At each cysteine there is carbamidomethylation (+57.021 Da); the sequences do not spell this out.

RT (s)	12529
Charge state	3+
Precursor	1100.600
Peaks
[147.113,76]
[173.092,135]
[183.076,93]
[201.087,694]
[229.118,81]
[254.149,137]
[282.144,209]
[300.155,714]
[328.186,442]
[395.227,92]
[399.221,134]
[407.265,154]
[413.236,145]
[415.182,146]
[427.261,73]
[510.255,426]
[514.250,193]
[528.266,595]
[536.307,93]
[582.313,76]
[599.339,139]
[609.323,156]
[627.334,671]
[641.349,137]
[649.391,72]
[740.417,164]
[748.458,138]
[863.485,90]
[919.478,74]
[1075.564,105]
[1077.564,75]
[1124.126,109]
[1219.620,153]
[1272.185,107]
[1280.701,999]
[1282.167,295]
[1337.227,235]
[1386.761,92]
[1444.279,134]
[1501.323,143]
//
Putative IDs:
- EAVLDVIPTDIHQRAPVILGSPDDVLEFLK - 99%
Modifications: none | Formula: C150H243N37O46 | From protein: Fructose-1,6-bisphosphatase 1 (FBP1, P09467) | Species: Homo sapiens | Measured neutral mass: 3298.778 Da
Annotated peaks: 1280.701 is y23²⁺, 300.155 is b3, 201.087 is b2, 627.334 is b6, 528.266 is b5, 328.186 is internal VLD, 510.255 is b5-H2O, 1337.227 is y24²⁺, 282.144 is b3-H2O, 740.417 is b7, 609.323 is b6-H2O, 407.265 is y3, 1219.620 is y11, 413.236 is b4, 599.339 is a6, 748.458 is y6, 173.092 is a2, 1444.279 is y26²⁺, 399.221 is internal AVLD, 1124.126 is y20²⁺, 1272.185 is y23-NH3²⁺, 1075.564 is y9, 183.076 is b2-H2O, 536.307 is y4, 395.227 is b4-H2O, 1386.761 is y25²⁺, 863.485 is y7, 229.118 is internal LD, 147.113 is y1, 649.391 is y5

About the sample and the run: The sample was prepared from Homo sapiens. Sample conditions: method: Q Exactive, LC-MS/MS. Digestion was done with trypsin. The method of fragmentation was HCD.